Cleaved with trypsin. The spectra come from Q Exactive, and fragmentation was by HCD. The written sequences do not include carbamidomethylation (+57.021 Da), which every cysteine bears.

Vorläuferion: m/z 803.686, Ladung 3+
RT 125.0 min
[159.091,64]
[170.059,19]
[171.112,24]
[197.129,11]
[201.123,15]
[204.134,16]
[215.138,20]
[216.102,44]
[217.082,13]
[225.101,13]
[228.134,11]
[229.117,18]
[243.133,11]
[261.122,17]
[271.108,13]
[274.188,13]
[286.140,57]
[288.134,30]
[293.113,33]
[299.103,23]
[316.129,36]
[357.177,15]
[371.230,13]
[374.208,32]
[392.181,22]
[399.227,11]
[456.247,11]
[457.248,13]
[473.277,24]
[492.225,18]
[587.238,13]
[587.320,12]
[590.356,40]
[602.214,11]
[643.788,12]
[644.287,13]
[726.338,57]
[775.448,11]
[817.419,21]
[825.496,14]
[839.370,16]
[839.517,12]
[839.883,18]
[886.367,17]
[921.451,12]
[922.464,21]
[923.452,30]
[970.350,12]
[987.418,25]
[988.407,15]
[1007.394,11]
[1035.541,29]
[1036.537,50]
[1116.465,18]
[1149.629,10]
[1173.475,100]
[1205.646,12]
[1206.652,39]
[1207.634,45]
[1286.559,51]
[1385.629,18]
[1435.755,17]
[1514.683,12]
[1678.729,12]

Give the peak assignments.
imm W 159.091; y2 204.134; a2 288.134; b2 316.129; internal YEV 392.181; internal EVIG 399.227; y4 492.225; y10^2+ 587.238; y11^2+ 643.788; y11^2+ iso1 644.287; y6 726.338; y14^2+ 839.370; y7 886.367; y8 987.418; y9 1116.465; y10 1173.475; y11 1286.559; y12 1385.629; y13 1514.683

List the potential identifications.
WESESIYEVIGETCPHCQGK
Assignment confidence: secure